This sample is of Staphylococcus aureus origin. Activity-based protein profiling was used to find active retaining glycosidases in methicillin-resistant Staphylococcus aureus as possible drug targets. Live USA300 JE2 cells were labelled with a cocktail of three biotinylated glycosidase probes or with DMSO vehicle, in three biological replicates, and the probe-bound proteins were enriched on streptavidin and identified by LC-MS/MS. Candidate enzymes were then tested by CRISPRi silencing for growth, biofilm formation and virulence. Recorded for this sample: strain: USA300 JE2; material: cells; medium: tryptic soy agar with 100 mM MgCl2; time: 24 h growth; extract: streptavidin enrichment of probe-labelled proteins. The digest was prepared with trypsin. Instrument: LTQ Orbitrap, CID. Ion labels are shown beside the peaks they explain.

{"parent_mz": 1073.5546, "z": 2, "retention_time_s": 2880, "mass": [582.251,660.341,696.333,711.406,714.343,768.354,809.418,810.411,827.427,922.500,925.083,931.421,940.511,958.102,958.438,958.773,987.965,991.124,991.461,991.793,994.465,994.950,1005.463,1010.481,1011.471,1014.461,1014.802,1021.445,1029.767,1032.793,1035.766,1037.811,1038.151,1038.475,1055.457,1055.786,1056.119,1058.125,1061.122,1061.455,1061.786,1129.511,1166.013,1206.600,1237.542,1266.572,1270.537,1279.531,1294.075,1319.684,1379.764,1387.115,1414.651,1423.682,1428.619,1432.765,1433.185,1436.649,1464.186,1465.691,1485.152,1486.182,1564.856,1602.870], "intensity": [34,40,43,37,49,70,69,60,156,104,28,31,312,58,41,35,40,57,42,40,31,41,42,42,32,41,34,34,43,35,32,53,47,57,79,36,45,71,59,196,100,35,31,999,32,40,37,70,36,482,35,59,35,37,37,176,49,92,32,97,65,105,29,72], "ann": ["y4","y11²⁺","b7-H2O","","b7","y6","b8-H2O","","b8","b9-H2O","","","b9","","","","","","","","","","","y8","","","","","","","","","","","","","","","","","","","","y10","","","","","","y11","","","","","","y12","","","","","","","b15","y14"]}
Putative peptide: TQDQAGLIIPVEISVYEDR
ID confidence: probable, 90%
Molecular formula: C94H152N24O33 | Error: -0.3 ppm | Intensity explained: 52% | Bonds covered: 7 of 18 | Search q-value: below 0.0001 | From protein: Large ribosomal subunit protein uL11 (rplK, P0A0F1) | Position in protein: 46-64 | Organism: Staphylococcus aureus | Neutral mass: 2145.095 Da | Stretches of unproven order: T1-A5, G6-L7, P10-V11, E12-I13, S14-V15, Y16-R19